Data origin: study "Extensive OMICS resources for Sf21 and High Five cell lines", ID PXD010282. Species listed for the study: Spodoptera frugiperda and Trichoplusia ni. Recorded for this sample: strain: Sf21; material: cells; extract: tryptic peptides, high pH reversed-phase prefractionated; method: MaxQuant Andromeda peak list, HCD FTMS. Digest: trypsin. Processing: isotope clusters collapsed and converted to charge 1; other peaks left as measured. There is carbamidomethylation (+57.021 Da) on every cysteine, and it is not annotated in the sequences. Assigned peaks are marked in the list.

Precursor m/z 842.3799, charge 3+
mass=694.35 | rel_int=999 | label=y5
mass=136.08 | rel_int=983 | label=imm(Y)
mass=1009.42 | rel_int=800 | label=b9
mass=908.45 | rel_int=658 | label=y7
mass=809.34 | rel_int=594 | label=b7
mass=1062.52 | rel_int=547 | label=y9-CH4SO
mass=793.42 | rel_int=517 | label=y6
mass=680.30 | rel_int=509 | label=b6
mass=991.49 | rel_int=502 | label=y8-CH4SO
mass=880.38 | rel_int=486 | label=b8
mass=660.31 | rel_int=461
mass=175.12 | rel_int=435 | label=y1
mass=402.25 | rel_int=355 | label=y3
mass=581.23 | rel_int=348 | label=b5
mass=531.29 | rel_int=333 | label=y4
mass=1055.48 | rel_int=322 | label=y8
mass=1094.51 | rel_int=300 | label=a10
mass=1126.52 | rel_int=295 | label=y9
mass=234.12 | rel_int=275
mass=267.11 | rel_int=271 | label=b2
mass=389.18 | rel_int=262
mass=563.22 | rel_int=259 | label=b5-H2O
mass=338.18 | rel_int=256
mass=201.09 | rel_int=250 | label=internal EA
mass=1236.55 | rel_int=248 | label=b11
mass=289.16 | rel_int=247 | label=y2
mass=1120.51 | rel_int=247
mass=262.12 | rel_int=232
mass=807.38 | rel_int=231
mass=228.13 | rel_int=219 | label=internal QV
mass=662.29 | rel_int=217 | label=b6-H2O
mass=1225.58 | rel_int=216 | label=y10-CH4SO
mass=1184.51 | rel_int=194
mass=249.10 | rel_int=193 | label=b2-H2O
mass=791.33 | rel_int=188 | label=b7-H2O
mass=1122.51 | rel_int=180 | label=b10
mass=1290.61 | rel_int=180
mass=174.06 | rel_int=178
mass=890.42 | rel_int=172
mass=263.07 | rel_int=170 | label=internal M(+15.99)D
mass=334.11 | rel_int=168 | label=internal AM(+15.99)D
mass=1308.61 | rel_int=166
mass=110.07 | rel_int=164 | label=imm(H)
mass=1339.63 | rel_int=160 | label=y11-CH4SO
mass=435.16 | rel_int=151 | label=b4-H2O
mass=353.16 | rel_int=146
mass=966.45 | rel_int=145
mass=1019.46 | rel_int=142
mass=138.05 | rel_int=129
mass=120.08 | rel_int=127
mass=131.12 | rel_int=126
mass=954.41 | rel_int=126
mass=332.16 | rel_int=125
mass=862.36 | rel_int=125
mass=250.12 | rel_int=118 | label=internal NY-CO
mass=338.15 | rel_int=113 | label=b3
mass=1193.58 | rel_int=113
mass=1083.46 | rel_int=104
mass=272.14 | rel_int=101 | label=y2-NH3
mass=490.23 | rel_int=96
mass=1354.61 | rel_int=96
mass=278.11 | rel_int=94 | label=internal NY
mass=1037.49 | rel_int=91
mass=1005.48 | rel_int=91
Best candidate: EHADQVEAELNYAM(+15.99)DVYELNR 99%
PTMs: oxidation on M14; Chemical formula: C107H161N29O40S; Backbone bonds with an ion: 18 of 20; Observed mass: 2524.118 Da; Residues whose order the peaks leave open: E1-H2, D4-Q5